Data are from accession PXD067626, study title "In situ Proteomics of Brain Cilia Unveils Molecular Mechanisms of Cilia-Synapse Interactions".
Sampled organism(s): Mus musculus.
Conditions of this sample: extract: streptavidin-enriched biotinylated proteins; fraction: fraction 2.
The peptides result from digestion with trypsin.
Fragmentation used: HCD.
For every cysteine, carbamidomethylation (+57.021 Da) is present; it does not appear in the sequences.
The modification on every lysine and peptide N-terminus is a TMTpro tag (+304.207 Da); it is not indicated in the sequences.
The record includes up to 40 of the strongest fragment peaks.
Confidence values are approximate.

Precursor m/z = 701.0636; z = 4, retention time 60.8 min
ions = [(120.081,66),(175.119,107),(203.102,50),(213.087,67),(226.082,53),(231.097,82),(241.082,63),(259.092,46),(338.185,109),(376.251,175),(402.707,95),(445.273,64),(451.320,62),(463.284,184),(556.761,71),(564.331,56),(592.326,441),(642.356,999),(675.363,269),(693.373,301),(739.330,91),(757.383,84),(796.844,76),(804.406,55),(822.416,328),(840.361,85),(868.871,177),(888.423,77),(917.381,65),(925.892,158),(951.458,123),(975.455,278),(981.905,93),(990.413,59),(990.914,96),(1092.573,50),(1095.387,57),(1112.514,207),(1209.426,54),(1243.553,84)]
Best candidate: ASETEENGSDSFMHSMDPQLER
Match confidence: 99%
PTMs: only the fixed ones; Molecular formula: C108[13C]7H178N30[15N]2O45S2; Calculated mass: 2800.2241 Da; Error: +0.4 ppm; Matched intensity: 92%; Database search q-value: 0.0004; Neutral mass: 2800.225 Da; Stretches of unproven order: S11-F12, P18-E21
Labelled peaks: F immonium (120.081), y1 (175.119), int(ET-28) (203.102), int(DP) (213.087), int(ET) (231.097), int(EE-18) (241.082), int(EE) (259.092), b1 (376.251), b2-18 (445.273), b2 (463.284), y9^2+ (556.761), a3 (564.331), b3 (592.326), y5 (642.356), b4-18 (675.363), b4 (693.373), y12^2+ (739.330), y6 (757.383), y13^2+ (796.844), b5-18 (804.406), b5 (822.416), y14^2+ (840.361), y15^2+ (868.871), y7 (888.423), y16-17^2+ (917.381), y16^2+ (925.892), b6 (951.458), y8 (975.455), y17-17^2+ (981.905), y17^2+ (990.413), y17^2+ 13C (990.914), y9 (1112.514), y10 (1243.553)